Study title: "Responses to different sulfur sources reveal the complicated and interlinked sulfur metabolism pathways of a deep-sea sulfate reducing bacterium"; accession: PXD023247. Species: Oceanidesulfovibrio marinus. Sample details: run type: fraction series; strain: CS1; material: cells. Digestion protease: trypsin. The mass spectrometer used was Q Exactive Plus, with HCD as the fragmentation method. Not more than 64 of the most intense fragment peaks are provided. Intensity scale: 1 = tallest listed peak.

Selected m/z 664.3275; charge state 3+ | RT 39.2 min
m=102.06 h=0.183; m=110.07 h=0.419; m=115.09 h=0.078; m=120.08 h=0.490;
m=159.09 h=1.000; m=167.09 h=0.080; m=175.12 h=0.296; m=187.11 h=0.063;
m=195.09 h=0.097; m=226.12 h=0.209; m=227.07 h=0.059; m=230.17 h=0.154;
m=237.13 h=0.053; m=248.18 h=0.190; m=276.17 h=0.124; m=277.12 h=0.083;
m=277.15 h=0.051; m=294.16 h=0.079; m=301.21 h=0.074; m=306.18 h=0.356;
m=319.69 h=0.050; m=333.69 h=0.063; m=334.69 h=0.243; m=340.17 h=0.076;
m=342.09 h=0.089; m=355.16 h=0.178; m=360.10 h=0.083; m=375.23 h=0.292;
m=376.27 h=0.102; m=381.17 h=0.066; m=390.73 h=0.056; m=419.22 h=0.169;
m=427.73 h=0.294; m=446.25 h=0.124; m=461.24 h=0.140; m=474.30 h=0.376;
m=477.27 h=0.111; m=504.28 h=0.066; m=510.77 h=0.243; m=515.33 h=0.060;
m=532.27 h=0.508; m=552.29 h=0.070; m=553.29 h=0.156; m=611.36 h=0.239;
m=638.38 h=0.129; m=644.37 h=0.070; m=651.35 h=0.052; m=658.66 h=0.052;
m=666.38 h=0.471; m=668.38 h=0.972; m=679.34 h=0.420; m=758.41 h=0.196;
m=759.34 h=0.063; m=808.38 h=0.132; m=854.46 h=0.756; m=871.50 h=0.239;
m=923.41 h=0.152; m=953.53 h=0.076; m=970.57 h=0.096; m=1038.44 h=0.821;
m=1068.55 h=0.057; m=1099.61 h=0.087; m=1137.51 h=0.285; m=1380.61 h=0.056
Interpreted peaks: y1 +R (175.12), y2 +T (276.17), y3 +V (375.23), y4 +V (474.30), y5 +H (611.36), y5^2 (306.18), y6 +G (668.38), y6^2 (334.69), y7 +W (854.46), y7^2 (427.73), y8 +V (953.53), y8^2 (477.27), y9 +D (1068.55), b1 +(+229.16)-A (301.21), b2 +C(+57.02) (461.24), b3 +A (532.27), b4 +F (679.34), b5 +E (808.38), b6 +D (923.41), b7 +D (1038.44), b8 +V (1137.51), b10 +WG (1380.61), b11^2 +H (759.34), y7-NH3^2 (419.22), a3 (504.28), a4 (651.35), GH-CO internal (167.09), GH internal (195.09), HV internal (237.13), FE internal (277.12), GHV internal (294.16), EDD-H2O internal (342.09), EDD internal (360.10), WGH internal (381.17), E immonium (102.06), H immonium (110.07), F immonium (120.08), W immonium (159.09), cleaved tag (230.17)
Leading candidate: (+229.16)-AC(+57.02)AFEDDVWGHVVTR
Certainty: 99%
Modifications: a TMT 6/10/11-plex tag on the N-terminus and carbamidomethylation on C2
Monoisotopic mass: 1989.9570 Da
Matched intensity: 76%
Bonds covered: 14 of 14
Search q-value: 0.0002
Stretches of unproven order: none